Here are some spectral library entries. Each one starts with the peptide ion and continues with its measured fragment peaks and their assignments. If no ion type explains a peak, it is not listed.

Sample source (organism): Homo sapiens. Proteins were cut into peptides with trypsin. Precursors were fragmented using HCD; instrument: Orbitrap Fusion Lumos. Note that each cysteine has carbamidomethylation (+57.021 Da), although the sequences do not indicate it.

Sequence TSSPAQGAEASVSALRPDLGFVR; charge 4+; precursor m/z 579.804
444.21 12% <b5>, 536.81 16% <y9²⁺>, 572.26 9% <b6>,
572.33 34% <y10²⁺>, 615.85 100% <y11²⁺>, 629.29 15% <b7>,
665.38 29% <y12²⁺>, 665.89 34% <y12²⁺ iso1>, 681.03 8% <y20³⁺>,
700.32 11% <b8>, 708.90 68% <y13²⁺>, 744.42 25% <y14²⁺>,
744.92 41% <y14²⁺ iso1>, 799.93 12% <y15-H2O²⁺>, 808.94 28% <y15²⁺>,
809.44 32% <y15²⁺ iso1>, 811.36 8% <b9-H2O>, 829.36 10% <b9>,
872.97 17% <y17²⁺>, 969.42 12% <b11-H2O>
Match confidence: secure

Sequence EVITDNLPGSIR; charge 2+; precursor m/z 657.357
175.12 11% <y1>, 187.14 4% <internal IT-CO>, 201.12 46% <a2>,
211.11 6% <b2-H2O>, 215.14 9% <internal IT>, 229.12 44% <b2>,
324.19 5% <b3-H2O>, 342.20 11% <b3>, 425.24 5% <b4-H2O>,
444.21 8% <internal ITDN>, 529.31 100% <y5>, 543.30 8% <y10²⁺>,
642.39 14% <y6>, 648.35 5% <precursor-H2O²⁺>, 648.86 6% <precursor-H2O²⁺ iso1>,
756.43 28% <y7>, 767.39 10% <b7-H2O>, 871.46 42% <y8>,
955.48 9% <y9-NH3>, 972.50 85% <y9>, 1085.59 39% <y10>
Match confidence: secure